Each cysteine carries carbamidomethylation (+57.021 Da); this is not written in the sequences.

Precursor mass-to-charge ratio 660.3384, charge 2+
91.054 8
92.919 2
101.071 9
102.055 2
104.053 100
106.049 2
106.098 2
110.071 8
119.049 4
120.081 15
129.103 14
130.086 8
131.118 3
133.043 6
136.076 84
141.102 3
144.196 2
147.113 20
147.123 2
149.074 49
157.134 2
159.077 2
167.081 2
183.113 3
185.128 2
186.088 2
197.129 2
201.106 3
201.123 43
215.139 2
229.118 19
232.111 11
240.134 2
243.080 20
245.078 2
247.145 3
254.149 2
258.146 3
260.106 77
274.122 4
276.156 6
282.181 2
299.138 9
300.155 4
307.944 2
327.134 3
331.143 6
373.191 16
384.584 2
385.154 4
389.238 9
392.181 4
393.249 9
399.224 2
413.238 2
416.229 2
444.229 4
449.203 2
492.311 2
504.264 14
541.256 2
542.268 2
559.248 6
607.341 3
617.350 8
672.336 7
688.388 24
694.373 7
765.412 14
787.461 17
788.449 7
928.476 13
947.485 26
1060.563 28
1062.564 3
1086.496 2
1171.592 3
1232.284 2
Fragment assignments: 147.113 y(1) | 276.156 y(2) | 389.238 y(3) | 504.264 y(4) | 617.350 y(5) | 688.388 y(6) | 787.461 y(7) | 947.485 y(8) | 1060.563 y(9) | 260.106 b(2) | 373.191 b(3) | 129.103 y(1)-H2O | 130.086 y(1)-NH3 | 258.146 y(2)-H2O | 1171.592 y(10)-NH3 | 243.080 b(2)-NH3 | 232.111 a(2) | 157.134 int. AL-CO | 185.128 int. AL | 274.122 int. LC | 300.155 int. ALD | 331.143 int. CVA | 399.224 int. VALD | 413.238 int. ALDL | 444.229 int. LCVA | 101.071 imm(Q) | 102.055 imm(E) | 104.053 imm(M) | 133.043 imm(C(cam))
Putative peptide: MQLCVALDLEK (confidence 0.99)
Modified residues: only the fixed ones | Error: -0.2 ppm | Matched intensity: 54% | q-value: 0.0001 | Protein: Orotidine 5'-phosphate decarboxylase (pyrF, P56155) | Residues: 1-11 | Taxon: Helicobacter pylori | Neutral mass: 1318.662 Da | Order not shown by the fragments: M1-Q2
Probable co-eluting peptide: DLYYASDVFVK (2+, m/z 660.33): 229.118 b(2) | 392.181 b(3) | 393.249 y(3) | 607.341 y(5) | 694.373 y(6) | 765.412 y(7) | 928.476 y(8)

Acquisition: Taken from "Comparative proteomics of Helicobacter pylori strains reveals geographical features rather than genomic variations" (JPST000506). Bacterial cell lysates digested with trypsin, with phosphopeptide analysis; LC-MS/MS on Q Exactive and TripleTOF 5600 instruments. The sample: organism: Helicobacter pylori. The protein sample was treated with trypsin for digestion.